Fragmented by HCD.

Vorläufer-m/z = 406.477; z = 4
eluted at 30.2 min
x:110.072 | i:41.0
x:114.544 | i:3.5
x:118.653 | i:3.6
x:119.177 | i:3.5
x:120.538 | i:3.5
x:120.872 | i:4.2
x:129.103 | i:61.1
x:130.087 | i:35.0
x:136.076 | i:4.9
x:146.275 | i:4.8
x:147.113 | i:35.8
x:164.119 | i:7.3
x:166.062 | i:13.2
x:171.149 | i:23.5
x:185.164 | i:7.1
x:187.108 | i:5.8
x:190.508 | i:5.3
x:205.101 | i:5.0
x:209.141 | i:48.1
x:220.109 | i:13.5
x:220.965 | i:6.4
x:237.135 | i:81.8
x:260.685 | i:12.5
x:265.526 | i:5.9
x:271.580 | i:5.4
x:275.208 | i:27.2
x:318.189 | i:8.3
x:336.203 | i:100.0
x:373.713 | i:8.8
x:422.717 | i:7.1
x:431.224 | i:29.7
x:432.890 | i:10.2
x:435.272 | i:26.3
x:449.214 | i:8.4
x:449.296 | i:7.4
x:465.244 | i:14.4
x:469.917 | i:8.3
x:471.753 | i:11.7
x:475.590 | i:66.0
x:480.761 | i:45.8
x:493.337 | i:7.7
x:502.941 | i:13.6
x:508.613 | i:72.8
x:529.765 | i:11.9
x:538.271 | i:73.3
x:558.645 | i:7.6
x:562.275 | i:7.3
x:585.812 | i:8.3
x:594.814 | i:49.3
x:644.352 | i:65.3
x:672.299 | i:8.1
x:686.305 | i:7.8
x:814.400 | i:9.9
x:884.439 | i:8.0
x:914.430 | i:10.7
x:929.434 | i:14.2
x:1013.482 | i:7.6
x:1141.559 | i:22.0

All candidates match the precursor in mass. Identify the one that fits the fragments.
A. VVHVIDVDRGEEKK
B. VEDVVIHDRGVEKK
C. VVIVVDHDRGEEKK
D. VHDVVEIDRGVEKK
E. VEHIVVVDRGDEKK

Candidate A.

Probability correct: 0.99
Fragment annotation: 336.203 [b3], 237.135 [VH internal], 538.271 [y9++], 508.613 [y13+++], 475.590 [y12+++], 644.352 [y11++], 129.103 [y1-H2O], 594.814 [y10++], 209.141 [VH-CO internal], 480.761 [y8++], 110.072 [imm(H)], 147.113 [y1], 130.087 [y1-NH3], 431.224 [y7++], 275.208 [y2], 435.272 [b4], 171.149 [a2], 465.244 [HVID internal], 529.765 [y9-NH3++], 471.753 [y8-H2O++], 373.713 [y6++], 318.189 [b3-H2O], 585.812 [y10-H2O++], 422.717 [y7-NH3++]